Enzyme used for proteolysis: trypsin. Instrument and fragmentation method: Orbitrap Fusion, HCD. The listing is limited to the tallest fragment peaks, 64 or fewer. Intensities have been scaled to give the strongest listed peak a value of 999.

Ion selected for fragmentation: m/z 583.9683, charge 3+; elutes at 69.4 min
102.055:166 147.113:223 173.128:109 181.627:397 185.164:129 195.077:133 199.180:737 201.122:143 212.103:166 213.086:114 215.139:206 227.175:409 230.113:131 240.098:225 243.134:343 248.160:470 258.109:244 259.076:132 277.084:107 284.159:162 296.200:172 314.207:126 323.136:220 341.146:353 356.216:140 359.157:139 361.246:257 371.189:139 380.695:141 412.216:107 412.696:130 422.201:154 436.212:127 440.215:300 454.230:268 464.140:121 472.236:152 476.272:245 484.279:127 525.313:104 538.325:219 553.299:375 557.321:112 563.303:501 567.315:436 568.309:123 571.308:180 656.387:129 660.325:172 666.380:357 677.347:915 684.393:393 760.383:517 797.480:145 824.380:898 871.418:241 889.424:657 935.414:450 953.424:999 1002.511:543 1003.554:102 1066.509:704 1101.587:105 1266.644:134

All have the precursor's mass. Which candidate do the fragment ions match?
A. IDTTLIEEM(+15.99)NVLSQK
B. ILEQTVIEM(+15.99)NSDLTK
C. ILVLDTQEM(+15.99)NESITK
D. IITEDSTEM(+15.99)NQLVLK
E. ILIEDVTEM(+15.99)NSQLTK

B, namely ILEQTVIEM(+15.99)NSDLTK. b and y ions that find a matching peak: 1 for A, 15 for B, 4 for C, 4 for D and 4 for E.

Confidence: 0.99
Interpreted peaks: [(102.06, "immonium E"), (147.11, "y(1)"), (173.13, "int(TV-CO)"), (199.18, "a(2)"), (201.12, "int(TV)"), (212.10, "int(QT-H2O)"), (215.14, "int(LT)"), (227.18, "b(2)"), (230.11, "int(QT)"), (240.10, "int(EQ-H2O)"), (243.13, "int(LE)"), (248.16, "y(2)"), (258.11, "int(EQ)"), (259.08, "int(EM(+15.99)-H2O)"), (277.08, "int(EM(+15.99))"), (296.20, "int(TVI-H2O)"), (314.21, "int(TVI)"), (341.15, "int(EQT-H2O)"), (356.22, "b(3)"), (359.16, "int(EQT)"), (361.25, "y(3)"), (380.70, "y(7)-CH4SO^2+"), (412.70, "y(7)^2+"), (476.27, "y(4)"), (484.28, "b(4)"), (563.30, "y(5)"), (567.32, "b(5)-H2O"), (660.33, "y(6)-NH3"), (666.38, "b(6)-H2O"), (677.35, "y(6)"), (684.39, "b(6)"), (760.38, "y(7)-CH4SO"), (797.48, "b(7)"), (824.38, "y(7)"), (889.42, "y(8)-CH4SO"), (935.41, "y(8)-H2O"), (953.42, "y(8)"), (1002.51, "y(9)-CH4SO"), (1066.51, "y(9)")]